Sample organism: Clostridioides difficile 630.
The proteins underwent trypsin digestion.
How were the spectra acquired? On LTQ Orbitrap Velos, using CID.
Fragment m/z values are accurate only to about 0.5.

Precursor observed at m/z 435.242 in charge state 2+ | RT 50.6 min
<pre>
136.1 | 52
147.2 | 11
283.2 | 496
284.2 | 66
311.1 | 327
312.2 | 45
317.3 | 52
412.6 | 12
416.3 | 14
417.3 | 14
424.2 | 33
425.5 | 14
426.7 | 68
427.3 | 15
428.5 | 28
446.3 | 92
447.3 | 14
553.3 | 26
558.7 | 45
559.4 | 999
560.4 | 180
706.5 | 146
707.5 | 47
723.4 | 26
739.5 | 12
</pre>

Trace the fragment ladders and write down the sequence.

The precursor at m/z 435.242 with charge 2+ has a neutral mass of 868.469 Da.

y ions in order from the C-terminus, measured from water plus a proton (19.018):
y1 147.2: +128.2 = K/Q
y3 317.3: +170.1 = a gap, perhaps A + V, or G + L/I
y4 446.3: +129.0 = E
y5 559.4: +113.1 = L/I
y6 706.5: +147.1 = F
Remainder from the last y ion to MH+: 163.0 = Y

b series, reading in from the N-terminus, initial value a proton (1.007):
b2 311.1: +310.1 = a gap, perhaps F + Y, or M(+15.99) + Y
b3 424.2: +113.1 = L/I
b4 553.3: +129.1 = E
b6 723.4: +170.1 = a gap, perhaps A + V, or G + L/I
Subtract the last b ion from the whole peptide (MH+, less water): 128.1 = K/Q

So far the sequence reads YFLE[gap 170.1](K/Q), with masses in place of the unread parts. L is written for L/I.

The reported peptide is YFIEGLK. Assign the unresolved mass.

170.1 = GL (calculated 170.106)
Total: 868.469 Da calculated, 868.469 Da from the precursor.

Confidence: very strong, 99%
Identified fragments: 559.4: y5, 283.2: a2, 311.1: b2, 560.4: y5 isotope, 706.5: y6, 446.3: y4, 317.3: y3, 707.5: y6 isotope, 424.2: b3, 553.3: b4, 723.4: b6, 447.3: y4 isotope, 147.2: y1